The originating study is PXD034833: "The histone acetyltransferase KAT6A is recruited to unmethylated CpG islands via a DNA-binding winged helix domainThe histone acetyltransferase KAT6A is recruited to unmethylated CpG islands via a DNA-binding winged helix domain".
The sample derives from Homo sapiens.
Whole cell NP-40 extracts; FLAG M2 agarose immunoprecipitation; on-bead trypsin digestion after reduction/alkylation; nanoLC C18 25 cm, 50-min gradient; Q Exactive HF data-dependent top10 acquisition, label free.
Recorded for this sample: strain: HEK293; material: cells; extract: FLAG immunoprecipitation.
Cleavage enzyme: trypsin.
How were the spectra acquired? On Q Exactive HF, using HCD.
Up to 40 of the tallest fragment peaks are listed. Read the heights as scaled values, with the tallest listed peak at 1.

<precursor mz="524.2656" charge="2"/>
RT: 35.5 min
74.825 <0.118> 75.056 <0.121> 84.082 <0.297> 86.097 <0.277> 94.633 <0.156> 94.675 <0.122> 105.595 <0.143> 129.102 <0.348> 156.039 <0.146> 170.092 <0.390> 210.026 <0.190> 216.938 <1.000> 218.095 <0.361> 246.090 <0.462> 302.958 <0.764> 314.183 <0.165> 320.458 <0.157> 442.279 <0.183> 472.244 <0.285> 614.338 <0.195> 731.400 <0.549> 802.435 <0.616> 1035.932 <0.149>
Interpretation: NMATSTPVAR
P(correct): 0.90
Mods: none
Chemical formula: C42H74N14O15S
Error: -1.2 ppm
Explained intensity: 30%
Bonds covered: 3 of 9
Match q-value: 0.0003
Protein match: Zinc finger protein 462 (ZNF462, Q96JM2)
Location: 987-996
Measured neutral mass: 1046.517 Da
Assigned peaks: 802.435 y8 | 731.400 y7 | 246.090 b2 | 218.095 a2 | 442.279 y4